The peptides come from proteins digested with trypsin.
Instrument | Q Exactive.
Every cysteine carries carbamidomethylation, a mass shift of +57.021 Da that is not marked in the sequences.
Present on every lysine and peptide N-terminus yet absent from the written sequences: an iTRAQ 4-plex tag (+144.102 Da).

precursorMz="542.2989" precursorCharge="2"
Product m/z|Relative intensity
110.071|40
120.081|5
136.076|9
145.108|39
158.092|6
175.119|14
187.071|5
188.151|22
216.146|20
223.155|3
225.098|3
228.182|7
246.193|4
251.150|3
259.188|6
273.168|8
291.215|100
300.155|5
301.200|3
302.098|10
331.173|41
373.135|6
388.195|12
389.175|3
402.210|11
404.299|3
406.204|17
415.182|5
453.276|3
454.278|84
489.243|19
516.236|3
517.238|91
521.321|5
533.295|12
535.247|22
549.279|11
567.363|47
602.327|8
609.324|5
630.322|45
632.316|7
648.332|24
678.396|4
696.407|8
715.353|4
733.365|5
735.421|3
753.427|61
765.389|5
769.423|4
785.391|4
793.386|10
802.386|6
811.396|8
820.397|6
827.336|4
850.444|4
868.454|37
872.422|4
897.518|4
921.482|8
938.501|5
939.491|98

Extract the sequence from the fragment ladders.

The precursor m/z of 542.2989 at charge 2+ translates to a neutral mass of 1082.583 Da.

Stepping through the y ions from the C-terminus, beginning from water plus a proton (19.018):
y1 291.215: +272.197 = K(+144.10)
y2 454.278: +163.063 = Y
y3 567.363: +113.085 = L/I
y4 696.407: +129.044 = E
y5 753.427: +57.020 = G
y6 868.454: +115.027 = D
From the end of the y ladder to the whole peptide (MH+): 215.14 = A with the terminal +144.10

b series, reading in from the N-terminus, initial value a proton (1.007):
b1 216.146: +215.139 = A with the terminal +144.10
b2 331.173: +115.027 = D
b3 388.195: +57.022 = G
b4 517.238: +129.043 = E
b5 630.322: +113.084 = L/I
b6 793.386: +163.064 = Y
MH+ - H2O - last b ion: 272.19 = K(+144.10)

We match the spectrum to ADGELYK, calculated mass 1082.585 Da. These steps cannot tell L from I.

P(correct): 99%
Fragment ions:
  291.215 y1
  454.278 y2
  567.363 y3
  696.407 y4
  753.427 y5
  868.454 y6
  216.146 b1
  331.173 b2
  388.195 b3
  517.238 b4
  630.322 b5
  793.386 b6
  678.396 y4-H2O
  735.421 y5-H2O
  850.444 y6-H2O
  188.151 a1
  489.243 a4
  602.327 a5
  765.389 a6
  533.295 prec-H2O^2+
  187.071 internal-GE
  300.155 internal-GEL
  302.098 internal-DGE
  415.182 internal-DGEL
  136.076 imm Y
  145.108 intact tag